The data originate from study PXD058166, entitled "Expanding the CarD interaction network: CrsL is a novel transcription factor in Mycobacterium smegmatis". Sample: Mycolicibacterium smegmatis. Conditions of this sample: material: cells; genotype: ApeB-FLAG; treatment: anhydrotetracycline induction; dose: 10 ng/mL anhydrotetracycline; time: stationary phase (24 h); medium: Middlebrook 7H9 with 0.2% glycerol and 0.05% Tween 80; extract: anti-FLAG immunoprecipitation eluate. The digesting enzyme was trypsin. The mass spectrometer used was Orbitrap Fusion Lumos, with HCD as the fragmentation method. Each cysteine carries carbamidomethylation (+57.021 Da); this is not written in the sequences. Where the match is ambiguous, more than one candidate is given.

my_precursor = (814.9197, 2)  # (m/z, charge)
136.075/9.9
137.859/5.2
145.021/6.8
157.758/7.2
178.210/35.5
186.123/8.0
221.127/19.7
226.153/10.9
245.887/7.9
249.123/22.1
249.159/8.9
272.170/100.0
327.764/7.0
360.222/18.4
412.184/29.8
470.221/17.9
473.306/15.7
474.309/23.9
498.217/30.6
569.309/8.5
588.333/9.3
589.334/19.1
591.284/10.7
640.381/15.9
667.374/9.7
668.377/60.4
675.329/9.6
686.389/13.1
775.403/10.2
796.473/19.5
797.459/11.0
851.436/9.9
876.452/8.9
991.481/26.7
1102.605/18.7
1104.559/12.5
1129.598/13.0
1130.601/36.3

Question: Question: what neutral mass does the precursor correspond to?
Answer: The expression (m/z − 1.00728) × 2 evaluates to 1627.825 Da.

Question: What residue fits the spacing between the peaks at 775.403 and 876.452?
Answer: The observed gap, 101.049, agrees with the residue mass of threonine (T), 101.048.

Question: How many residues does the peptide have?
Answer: 14 residues long.

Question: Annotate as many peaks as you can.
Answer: 272.170 (y2), 775.403 (y7), 876.452 (y8), 991.481 (y9), 1104.559 (y10), 249.123 (b2), 412.184 (b3), 221.127 (a2), 136.075 (immonium Y)

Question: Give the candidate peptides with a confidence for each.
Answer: TFYLLDTFAGLDPR
Probability: 99%

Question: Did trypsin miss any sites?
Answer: Count: 0.